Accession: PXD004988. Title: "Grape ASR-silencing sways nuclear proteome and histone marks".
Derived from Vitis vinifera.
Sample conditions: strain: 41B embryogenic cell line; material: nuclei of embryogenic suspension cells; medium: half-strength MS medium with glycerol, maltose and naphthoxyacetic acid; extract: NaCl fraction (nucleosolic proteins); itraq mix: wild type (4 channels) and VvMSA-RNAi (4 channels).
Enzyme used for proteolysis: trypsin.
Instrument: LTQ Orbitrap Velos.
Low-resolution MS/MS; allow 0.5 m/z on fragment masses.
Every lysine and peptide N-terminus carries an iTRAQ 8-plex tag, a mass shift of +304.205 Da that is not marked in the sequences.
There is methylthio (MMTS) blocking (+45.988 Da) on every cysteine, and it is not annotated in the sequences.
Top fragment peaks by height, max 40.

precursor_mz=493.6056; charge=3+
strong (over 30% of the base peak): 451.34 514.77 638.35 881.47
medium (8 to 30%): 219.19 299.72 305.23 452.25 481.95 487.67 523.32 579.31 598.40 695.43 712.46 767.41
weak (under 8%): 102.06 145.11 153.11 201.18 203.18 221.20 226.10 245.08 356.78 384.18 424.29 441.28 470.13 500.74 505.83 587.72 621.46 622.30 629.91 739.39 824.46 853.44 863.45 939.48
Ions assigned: 451.34 y1; 598.40 y2; 299.72 y2²⁺; 712.46 y3; 356.78 y3²⁺; 523.32 b2; 638.35 b3; 767.41 b4; 384.18 b4²⁺; 881.47 b5; 441.28 b5²⁺; 695.43 y3-NH3; 824.46 y4-NH3; 939.48 y5-NH3; 863.45 b5-H2O; 424.29 a1; 487.67 parent-H2O³⁺
Sequences that fit:
  FADENFK - 99%
Mods: only the fixed ones
Elemental formula: C54[13C]14H103N15[15N]2O19
Matched intensity: 62%
Bond coverage: 5 of 6
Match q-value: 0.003
Observed mass: 1477.795 Da
Stretches of unproven order: F1-A2